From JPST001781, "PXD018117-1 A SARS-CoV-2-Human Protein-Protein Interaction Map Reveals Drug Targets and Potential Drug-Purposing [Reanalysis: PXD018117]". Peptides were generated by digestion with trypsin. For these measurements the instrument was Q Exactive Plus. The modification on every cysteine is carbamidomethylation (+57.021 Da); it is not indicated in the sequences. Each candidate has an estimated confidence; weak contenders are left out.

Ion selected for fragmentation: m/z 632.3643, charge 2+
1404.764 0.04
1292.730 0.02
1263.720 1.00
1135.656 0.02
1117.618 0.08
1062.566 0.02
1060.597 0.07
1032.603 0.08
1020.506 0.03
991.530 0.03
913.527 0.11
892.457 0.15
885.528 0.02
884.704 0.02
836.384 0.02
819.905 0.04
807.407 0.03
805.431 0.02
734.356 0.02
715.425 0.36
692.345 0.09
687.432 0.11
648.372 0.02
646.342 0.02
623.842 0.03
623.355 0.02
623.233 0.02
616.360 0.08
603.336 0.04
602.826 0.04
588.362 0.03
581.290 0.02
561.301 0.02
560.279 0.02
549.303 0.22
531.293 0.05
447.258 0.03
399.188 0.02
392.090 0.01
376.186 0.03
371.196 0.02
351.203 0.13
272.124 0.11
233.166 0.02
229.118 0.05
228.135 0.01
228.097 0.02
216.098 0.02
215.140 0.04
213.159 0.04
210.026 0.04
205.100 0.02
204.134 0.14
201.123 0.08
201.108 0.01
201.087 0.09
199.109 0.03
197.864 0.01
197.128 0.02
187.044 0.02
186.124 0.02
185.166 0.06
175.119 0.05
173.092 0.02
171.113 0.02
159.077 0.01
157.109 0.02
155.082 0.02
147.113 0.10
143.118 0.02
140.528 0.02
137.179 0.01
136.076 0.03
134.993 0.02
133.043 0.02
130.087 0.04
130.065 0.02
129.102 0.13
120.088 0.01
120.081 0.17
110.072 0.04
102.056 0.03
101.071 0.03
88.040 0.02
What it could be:
#1 RFVNVVPTFGK, probability 99%
Modifications: none
Chemical formula: C60H94N16O14
Monoisotopic mass: 1262.7135 Da
Bonds covered: 5 of 10
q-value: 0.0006
Precursor neutral mass: 1262.714 Da
Annotated peaks:
1263.720	parent
715.425	b6
549.303	y5
120.081	immonium F
204.134	y2
129.102	y1-18
351.203	y3
913.527	b8
687.432	a6
147.113	y1
616.360	b5
1117.618	b10
1032.603	a9
1060.597	b9
531.293	y5-18
130.087	y1-17
588.362	a5
623.355	parent-18^2+
885.528	a8
648.372	y6
186.124	y2-18